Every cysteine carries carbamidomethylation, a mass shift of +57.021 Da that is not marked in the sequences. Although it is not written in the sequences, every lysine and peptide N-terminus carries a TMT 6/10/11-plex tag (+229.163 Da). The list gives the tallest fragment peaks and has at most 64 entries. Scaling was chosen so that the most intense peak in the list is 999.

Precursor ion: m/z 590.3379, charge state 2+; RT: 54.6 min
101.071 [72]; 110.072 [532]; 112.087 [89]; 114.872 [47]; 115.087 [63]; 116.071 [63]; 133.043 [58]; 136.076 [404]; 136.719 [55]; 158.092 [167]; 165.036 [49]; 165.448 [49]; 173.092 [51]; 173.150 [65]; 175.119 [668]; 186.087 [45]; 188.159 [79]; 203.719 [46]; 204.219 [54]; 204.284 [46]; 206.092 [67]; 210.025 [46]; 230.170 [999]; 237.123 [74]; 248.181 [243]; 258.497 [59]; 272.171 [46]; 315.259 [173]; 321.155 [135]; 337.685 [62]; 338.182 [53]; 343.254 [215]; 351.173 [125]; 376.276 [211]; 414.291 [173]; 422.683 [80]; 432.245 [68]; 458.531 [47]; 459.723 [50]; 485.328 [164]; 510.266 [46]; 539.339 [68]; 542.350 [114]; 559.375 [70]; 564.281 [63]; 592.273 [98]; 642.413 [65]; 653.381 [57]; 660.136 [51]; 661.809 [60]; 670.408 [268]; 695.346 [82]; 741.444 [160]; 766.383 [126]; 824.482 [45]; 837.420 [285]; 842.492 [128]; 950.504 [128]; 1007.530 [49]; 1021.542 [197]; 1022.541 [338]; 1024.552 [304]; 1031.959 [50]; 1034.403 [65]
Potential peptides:
* LAAGQATYR (0.99)
Elemental formula: C49[13C]4H87N14[15N]O15
Precursor mass error: +0.2 ppm
Explained intensity: 54%
Backbone bonds with an ion: 8 of 8
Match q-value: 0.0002
Source protein: Cysteine-rich protein 2-binding protein (Kat14, Q8CID0)
Protein's organism: Mus musculus
What each peak is: 175.12 (y1 +R), 338.18 (y2 +Y), 510.27 (y4 +AT), 695.35 (y6 +GQ), 766.38 (y7 +A), 837.42 (y8 +A), 343.25 (b1 +L), 414.29 (b2 +A), 485.33 (b3 +A), 542.35 (b4 +G), 670.41 (b5 +Q), 741.44 (b6 +A), 842.49 (b7 +T), 158.09 (y1-NH3), 321.16 (y2-NH3), 653.38 (b5-NH3), 824.48 (b7-H2O), 315.26 (a1), 642.41 (a5), 101.07 (immonium Q), 112.09 (immonium R-NH3), 136.08 (immonium Y), 230.17 (intact tag)

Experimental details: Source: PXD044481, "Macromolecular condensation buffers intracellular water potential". The sample was prepared from Mus musculus. Experimental condition: material: primary lung fibroblasts; tmt channels: control, hypoosmotic, hyperosmotic, low temperature, high temperature (duplicates) mixed in one run. Digestion of the proteins employed trypsin. Acquired on Q Exactive with HCD.